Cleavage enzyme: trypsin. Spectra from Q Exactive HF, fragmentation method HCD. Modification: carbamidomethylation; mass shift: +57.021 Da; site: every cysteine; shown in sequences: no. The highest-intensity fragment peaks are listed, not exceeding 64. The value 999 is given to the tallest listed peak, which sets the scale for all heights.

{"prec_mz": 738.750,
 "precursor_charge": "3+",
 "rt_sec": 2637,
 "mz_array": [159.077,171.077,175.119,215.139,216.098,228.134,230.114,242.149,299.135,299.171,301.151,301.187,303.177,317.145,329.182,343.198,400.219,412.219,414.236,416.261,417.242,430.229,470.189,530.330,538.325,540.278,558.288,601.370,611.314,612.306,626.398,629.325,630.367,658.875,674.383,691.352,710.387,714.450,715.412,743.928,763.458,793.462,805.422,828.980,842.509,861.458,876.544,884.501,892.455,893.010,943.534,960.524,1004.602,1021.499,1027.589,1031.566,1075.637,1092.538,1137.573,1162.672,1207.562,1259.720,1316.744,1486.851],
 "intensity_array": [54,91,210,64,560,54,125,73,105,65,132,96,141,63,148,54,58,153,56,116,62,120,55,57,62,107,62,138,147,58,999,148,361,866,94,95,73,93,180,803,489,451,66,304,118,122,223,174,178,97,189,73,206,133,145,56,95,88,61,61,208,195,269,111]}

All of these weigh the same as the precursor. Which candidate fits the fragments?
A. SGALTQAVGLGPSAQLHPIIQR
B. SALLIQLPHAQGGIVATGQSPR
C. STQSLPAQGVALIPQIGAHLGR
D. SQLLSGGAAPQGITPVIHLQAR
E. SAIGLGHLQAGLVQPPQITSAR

Choice A (SGALTQAVGLGPSAQLHPIIQR).

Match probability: 99%
Explained peaks: 175.12 = y1; 303.18 = y2; 416.26 = y3; 626.40 = y5; 763.46 = y6; 876.54 = y7; 1004.60 = y8; 1075.64 = y9; 538.33 = y9++; 1162.67 = y10; 1259.72 = y11; 630.37 = y11++; 1316.74 = y12; 658.88 = y12++; 715.41 = y13++; 1486.85 = y14; 743.93 = y14++; 793.46 = y15++; 828.98 = y16++; 893.01 = y17++; 943.53 = y18++; 216.10 = b3; 329.18 = b4; 430.23 = b5; 558.29 = b6; 629.33 = b7; 884.50 = y17-NH3++; 412.22 = b5-H2O; 540.28 = b6-H2O; 611.31 = b7-H2O; 710.39 = b8-H2O; 301.19 = a4; 159.08 = int. SA; 215.14 = int. LT; 228.13 = int. AVG; 230.11 = int. TQ; 242.15 = int. QL; 299.17 = int. QAV; 301.15 = int. TQA; 343.20 = int. LTQ; 400.22 = int. TQAV; 414.24 = int. ALTQ